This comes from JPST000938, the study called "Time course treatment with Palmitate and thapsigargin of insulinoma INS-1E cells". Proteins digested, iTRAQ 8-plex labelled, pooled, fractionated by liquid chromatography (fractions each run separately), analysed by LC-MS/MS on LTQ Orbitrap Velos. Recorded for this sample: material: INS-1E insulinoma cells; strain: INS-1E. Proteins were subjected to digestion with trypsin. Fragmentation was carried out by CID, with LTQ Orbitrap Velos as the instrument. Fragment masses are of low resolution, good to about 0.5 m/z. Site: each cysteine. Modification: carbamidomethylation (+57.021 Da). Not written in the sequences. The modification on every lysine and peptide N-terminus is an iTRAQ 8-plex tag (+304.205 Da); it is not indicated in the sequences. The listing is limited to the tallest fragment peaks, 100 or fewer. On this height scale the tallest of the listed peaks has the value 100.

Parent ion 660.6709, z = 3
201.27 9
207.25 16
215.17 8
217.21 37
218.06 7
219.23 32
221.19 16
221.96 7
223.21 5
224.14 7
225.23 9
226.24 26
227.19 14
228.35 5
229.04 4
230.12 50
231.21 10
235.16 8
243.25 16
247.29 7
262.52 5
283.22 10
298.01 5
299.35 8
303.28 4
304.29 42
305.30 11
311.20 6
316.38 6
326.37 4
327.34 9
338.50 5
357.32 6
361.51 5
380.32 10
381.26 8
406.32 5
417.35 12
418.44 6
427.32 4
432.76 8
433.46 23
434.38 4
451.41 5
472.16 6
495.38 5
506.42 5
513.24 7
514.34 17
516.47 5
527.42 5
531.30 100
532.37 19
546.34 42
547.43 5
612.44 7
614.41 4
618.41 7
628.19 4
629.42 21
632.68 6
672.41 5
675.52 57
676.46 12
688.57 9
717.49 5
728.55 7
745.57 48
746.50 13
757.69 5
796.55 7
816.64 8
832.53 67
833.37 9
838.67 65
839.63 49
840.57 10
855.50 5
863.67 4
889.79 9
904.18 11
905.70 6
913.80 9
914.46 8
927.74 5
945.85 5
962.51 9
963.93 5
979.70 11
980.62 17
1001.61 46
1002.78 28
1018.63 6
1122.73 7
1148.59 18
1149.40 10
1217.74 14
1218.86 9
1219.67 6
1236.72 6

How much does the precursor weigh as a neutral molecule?
Neutral mass = 3 × (m/z − 1.00728) = 1978.991 Da.

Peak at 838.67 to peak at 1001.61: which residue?
Difference 162.94, in line with tyrosine (Y) (residue mass 163.06).

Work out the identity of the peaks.
304.29 y_2+, 417.35 y_3+, 531.30 y_4+, 745.57 y_6+, 832.53 y_7+, 979.70 y_8+, 433.46 b_1+, 217.21 b_1++, 546.34 b_2+, 675.52 b_3+, 838.67 b_4+, 1001.61 b_5+, 1148.59 b_6+, 618.41 b_7++, 514.34 y_4-NH3+, 629.42 y_5-NH3+, 1217.74 b_7-H2O+, 434.38 b_1+ 13C, 532.37 y_4+ 13C, 547.43 b_2+ 13C, 676.46 b_3+ 13C, 746.50 y_6+ 13C, 833.37 y_7+ 13C, 1002.78 b_5+ 13C, 1149.40 b_6+ 13C, 1218.86 b_7-H2O+ 13C

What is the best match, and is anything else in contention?
QIEYYFSVDNLER - 0.99

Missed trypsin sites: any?
No missed sites.